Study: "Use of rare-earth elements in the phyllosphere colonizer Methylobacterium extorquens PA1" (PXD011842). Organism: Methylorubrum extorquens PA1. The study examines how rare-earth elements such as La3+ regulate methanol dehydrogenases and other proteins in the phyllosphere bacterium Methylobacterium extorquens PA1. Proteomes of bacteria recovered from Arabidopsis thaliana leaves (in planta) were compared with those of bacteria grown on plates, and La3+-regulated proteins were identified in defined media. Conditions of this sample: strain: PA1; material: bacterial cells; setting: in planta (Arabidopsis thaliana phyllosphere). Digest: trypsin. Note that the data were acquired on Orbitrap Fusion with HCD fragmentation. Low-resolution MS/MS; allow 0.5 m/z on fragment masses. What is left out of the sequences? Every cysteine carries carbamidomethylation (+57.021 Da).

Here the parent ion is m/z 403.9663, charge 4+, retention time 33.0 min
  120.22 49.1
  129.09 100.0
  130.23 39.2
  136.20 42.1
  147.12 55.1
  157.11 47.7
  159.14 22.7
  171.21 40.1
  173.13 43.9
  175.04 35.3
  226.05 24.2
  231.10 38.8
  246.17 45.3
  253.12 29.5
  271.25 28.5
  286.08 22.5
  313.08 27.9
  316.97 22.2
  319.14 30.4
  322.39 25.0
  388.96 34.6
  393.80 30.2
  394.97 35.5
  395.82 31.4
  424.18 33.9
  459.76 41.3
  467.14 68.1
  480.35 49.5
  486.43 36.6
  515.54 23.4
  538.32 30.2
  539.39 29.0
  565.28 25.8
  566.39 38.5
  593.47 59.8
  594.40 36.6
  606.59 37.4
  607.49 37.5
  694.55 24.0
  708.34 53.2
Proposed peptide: [Carbamyl]-LRPGIDKHDYEVK
Chance of being right: 80%
Assigned peaks:
y1: 147.12
y2: 246.17
y4: 538.32
y7(2+): 459.76
y12(3+): 486.43
b1: 157.11
b2: 313.08
b4: 467.14
a1 or y1-H2O: 129.09
y9-NH3(2+) or y9-H2O(2+): 565.28
immonium Y: 136.20